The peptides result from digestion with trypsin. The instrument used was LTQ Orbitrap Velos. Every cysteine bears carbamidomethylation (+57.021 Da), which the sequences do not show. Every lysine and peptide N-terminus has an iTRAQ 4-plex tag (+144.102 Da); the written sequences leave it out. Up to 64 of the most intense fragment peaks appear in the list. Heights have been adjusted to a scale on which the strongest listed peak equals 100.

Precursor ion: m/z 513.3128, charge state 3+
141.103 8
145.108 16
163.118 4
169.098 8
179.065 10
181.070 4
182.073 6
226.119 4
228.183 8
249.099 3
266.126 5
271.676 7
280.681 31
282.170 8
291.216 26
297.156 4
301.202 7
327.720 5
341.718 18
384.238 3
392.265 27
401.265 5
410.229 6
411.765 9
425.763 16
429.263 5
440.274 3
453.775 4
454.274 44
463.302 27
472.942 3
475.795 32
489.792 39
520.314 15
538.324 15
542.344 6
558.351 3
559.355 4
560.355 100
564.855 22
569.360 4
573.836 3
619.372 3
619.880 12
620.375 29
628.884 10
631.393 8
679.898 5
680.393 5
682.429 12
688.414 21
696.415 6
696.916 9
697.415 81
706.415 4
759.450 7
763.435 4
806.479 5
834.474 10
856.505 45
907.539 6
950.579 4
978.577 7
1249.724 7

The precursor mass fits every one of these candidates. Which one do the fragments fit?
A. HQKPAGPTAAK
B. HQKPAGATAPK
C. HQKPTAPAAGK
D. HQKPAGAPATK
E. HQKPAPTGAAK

Answer: D, HQKPAGAPATK.

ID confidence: confident
What each peak is:
- 291.22: y1
- 392.27: y2
- 463.30: y3
- 560.36: y4
- 280.68: y4(2+)
- 631.39: y5
- 688.41: y6
- 759.45: y7
- 856.51: y8
- 564.86: y9(2+)
- 628.88: y10(2+)
- 282.17: b1
- 410.23: b2
- 682.43: b3
- 341.72: b3(2+)
- 425.76: b5(2+)
- 907.54: b6
- 454.27: b6(2+)
- 978.58: b7
- 489.79: b7(2+)
- 538.32: b8(2+)
- 573.84: b9(2+)
- 542.34: y4-H2O
- 271.68: y4-H2O(2+)
- 619.88: y10-H2O(2+)
- 620.38: y10-NH3(2+)
- 950.58: a7
- 141.10: internal PA-CO
- 169.10: internal PA
- 226.12: internal PAG
- 297.16: internal PAGA
- 401.27: internal QK
- 569.36: internal QKPA
- 145.11: cleaved tag